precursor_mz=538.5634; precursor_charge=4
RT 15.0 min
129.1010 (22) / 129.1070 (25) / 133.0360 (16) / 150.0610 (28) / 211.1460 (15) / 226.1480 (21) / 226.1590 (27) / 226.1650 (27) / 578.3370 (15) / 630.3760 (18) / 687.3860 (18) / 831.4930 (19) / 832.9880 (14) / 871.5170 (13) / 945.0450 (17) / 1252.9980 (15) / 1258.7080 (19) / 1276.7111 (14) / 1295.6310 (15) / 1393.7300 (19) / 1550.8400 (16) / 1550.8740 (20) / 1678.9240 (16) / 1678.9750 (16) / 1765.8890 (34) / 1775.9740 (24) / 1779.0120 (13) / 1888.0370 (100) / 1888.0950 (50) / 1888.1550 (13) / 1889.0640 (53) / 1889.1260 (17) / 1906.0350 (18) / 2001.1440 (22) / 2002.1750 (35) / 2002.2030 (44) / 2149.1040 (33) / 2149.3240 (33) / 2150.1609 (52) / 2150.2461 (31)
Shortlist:
1. LPKPPKPVSKM(ox)RMATPLLM | 45%
2. LPKPPKPVSKMRM(ox)ATPLLM | 45%
Localization is not certain.
Source protein: HLA class II histocompatibility antigen gamma chain (CD74, P04233) | Location: 97-115 | Protein's organism: Homo sapiens
Explained peaks for the first candidate:
- y1, 150.0610
- y12, 1393.7300
- b2, 211.1460
- b15, 1678.9750
- b16, 1775.9740
- b17, 1889.0640
- b17 2+, 945.0450
- b17 3+, 630.3760
- b18, 2002.1750

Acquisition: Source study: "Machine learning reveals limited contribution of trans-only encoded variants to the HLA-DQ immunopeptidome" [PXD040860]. Taxon: Homo sapiens. Conditions of this sample: run type: fraction series; strain: IHW09023; material: HLA-homozygous B lymphoblastoid cells; medium: RPMI with 15% fetal bovine serum and sodium pyruvate; extract: HLA-DQ-bound peptides (SPVL3 antibody affinity eluate); fraction: RP-HPLC fraction 21. The workflow contained no protease digestion step. MS/MS acquired on TripleTOF 5600.